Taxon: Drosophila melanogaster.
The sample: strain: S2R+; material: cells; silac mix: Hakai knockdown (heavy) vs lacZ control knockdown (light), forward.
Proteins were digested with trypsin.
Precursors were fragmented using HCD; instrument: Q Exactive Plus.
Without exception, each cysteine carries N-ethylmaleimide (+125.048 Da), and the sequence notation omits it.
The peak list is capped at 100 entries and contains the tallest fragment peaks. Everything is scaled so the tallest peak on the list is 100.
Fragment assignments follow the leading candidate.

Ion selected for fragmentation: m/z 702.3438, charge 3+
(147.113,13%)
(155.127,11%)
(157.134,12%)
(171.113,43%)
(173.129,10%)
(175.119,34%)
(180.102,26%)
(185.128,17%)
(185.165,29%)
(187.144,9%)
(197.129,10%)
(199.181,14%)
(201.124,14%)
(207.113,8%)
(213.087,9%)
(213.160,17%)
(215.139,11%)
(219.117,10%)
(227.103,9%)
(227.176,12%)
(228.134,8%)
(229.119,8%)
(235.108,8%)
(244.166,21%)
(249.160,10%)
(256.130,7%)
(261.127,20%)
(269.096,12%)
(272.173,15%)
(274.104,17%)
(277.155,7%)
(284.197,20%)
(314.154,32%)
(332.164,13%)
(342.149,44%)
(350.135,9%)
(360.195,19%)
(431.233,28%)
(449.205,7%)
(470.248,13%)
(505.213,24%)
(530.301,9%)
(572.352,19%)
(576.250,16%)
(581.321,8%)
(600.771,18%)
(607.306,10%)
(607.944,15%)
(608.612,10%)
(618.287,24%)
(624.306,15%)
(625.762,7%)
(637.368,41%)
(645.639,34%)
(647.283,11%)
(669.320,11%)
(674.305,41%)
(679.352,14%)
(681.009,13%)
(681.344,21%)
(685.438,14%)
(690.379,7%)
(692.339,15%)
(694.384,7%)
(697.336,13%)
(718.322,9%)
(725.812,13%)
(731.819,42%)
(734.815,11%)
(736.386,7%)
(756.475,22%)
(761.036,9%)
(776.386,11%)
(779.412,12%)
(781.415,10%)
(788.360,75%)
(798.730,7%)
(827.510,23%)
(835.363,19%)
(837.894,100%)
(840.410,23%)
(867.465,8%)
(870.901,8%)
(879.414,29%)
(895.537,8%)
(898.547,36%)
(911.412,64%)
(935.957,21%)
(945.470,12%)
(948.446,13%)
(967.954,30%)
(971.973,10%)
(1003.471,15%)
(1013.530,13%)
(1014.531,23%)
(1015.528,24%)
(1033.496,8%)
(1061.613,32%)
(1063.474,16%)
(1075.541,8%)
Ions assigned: 171.11 b2; 175.12 y1; 284.20 b3; 332.16 internal ALM(ox); 360.20 internal LM(ox)V; 431.23 b4; 470.25 y4; 530.30 b5; 600.77 y9++; 607.31 y5; 607.94 y14+++; 645.64 y15+++; 669.32 y16+++; 674.31 y10++; 681.01 precursor-CH4SO+++; 681.34 precursor-CH4SO+++ isotope; 731.82 y11++; 788.36 y12++; 835.36 y6; 837.89 y13++; 879.41 y14-CH4SO++; 911.41 y14++; 935.96 y15-CH4SO++; 948.45 y7; 967.95 y15++; 1003.47 y16++; 1063.47 y8
Possible identities:
#1 VALM(ox)VIDFHDICHGTHR (99%)
Mods: oxidation on M4
Precursor error: +5.4 ppm
Explained intensity: 42%
Species: Drosophila melanogaster
Residues the ladder does not order: G14-H16